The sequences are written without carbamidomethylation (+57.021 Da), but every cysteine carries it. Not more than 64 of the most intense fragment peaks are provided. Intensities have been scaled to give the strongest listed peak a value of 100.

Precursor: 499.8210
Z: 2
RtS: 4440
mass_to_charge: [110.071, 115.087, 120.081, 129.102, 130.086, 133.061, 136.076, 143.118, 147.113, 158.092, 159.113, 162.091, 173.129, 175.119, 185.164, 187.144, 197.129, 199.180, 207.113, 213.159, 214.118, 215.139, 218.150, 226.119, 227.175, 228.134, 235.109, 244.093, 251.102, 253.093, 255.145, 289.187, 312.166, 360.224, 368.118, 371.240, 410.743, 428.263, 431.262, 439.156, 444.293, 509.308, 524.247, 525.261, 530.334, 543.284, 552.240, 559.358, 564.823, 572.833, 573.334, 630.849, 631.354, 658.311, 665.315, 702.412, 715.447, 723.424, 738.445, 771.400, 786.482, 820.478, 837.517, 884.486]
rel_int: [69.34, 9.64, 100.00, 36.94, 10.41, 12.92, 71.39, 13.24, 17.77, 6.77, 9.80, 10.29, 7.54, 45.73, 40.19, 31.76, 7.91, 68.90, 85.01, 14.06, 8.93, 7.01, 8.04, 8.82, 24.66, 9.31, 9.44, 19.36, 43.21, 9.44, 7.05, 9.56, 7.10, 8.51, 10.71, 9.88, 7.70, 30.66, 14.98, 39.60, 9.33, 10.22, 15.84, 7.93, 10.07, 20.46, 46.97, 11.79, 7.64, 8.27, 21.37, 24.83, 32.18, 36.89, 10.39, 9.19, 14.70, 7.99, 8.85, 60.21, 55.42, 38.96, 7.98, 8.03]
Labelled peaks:
mz,ion
175.119,y1 +R
559.358,y5
715.447,y7 +GV
786.482,y8 +A
213.159,b2 +VI
158.092,y1-NH3
428.263,y4-H2O
185.164,a2
Likeliest peptide: VIAGVITGIR
Match confidence: 0.90
Also possible: nothing close
Elemental formula: C45H83N13O12
Precursor error: -1.0 ppm
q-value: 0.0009
Protein match: DNA polymerase III subunit alpha (dnaE, Q1LQD6)
Residues: 1012-1021
Observed mass: 997.627 Da
Residues whose order the peaks leave open: V1-I2, G4-V5, I6-I9
Likely interfering peptide: HDDAIIEATVAAAAK (3+), giving y1 147.113, y2 218.150, b2 253.093, y3 289.187, y4 360.224, b3 368.118, y5 431.262, b4 439.156, b5 552.240, y8 702.412

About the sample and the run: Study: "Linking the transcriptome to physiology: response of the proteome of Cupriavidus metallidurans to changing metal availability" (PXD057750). The sample was obtained from Cupriavidus metallidurans CH34. The peptides result from digestion with trypsin. Note that the data were acquired on Orbitrap Exploris 480 with HCD fragmentation.